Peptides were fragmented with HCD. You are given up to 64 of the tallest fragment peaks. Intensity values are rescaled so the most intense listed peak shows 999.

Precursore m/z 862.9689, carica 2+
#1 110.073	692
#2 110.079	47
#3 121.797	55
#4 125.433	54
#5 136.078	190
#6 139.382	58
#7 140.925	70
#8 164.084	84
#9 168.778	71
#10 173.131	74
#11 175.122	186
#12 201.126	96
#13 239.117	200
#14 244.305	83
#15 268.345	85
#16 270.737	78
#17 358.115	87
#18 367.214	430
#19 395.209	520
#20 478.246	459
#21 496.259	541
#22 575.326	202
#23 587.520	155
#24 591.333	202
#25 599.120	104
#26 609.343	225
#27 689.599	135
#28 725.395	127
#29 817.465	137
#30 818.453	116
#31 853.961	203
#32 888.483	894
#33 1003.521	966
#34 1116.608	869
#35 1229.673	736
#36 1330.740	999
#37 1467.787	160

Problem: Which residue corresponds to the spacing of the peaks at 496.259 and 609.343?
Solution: It works out to 113.084, which fits leucine or isoleucine (L/I) (residue mass 113.084).

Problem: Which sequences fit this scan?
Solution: ASVHTLLDALETLGER
Confidence: 99%

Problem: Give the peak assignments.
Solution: y1 at 175.122 | y5 at 575.326 | y8 at 888.483 | y9 at 1003.521 | y10 at 1116.608 | y12 at 1330.740 | y13 at 1467.787 | b4 at 395.209 | b5 at 496.259 | b6 at 609.343 | y13-H2O++ at 725.395 | y15-H2O++ at 818.453 | b5-H2O at 478.246 | b6-H2O at 591.333 | a4 at 367.214 | prec-H2O++ at 853.961 | HT internal at 239.117 | imm H at 110.073

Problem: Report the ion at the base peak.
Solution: That peak, m/z 1330.740, is y12: the last 12 residues (TLLDALETLGER), charge 1+.

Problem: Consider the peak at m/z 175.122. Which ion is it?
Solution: Peak at m/z 175.122, assigned y1: the last residue (R), charge 1+.

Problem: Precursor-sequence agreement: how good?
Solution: The deviation from the calculated m/z of 862.9625 is +7.4 ppm.

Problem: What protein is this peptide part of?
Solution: Tumor necrosis factor receptor superfamily member 10B (TNFRSF10B, O14763), residues 397 to 412.